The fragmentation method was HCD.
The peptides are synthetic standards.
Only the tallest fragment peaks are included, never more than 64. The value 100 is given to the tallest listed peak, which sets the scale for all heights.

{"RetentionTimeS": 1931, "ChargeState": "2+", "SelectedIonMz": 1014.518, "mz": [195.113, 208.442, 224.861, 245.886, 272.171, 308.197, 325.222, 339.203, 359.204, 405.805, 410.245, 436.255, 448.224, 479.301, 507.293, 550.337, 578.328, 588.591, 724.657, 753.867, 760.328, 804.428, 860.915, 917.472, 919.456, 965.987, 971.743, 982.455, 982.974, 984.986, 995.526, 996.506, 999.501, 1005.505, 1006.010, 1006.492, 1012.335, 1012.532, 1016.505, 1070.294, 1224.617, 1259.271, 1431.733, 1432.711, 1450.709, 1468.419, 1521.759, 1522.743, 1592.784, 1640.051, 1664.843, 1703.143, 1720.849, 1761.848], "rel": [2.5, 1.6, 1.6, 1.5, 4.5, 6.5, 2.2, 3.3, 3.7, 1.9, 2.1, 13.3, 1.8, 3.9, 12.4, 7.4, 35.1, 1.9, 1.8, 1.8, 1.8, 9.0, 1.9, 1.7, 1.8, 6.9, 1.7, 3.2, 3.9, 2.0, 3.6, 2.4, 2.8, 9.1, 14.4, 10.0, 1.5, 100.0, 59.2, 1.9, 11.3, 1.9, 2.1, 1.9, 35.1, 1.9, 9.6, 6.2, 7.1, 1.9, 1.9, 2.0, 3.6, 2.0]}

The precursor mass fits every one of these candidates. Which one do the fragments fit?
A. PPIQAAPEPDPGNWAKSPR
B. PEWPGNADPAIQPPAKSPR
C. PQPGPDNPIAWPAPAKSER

The peptide is PPIQAAPEPDPGNWAKSPR (A). The b and y ions that match come to 18 for A, 3 for B and 1 for C.

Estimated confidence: 99%
Identified fragments: [(272.171, "y(2)"), (359.204, "y(3)"), (1012.532, "y(9)"), (1224.617, "y(11)"), (1450.709, "y(13)"), (1521.759, "y(14)"), (1592.784, "y(15)"), (1720.849, "y(16)"), (860.915, "y(16)^2"), (917.472, "y(17)^2"), (965.987, "y(18)^2"), (195.113, "b(2)"), (308.197, "b(3)"), (436.255, "b(4)"), (507.293, "b(5)"), (578.328, "b(6)"), (804.428, "b(8)"), (1016.505, "b(10)"), (1432.711, "y(13)-H2O"), (479.301, "a(5)"), (550.337, "a(6)"), (1005.505, "precursor-H2O^2"), (1006.010, "precursor-NH3^2"), (339.203, "int PIQ")]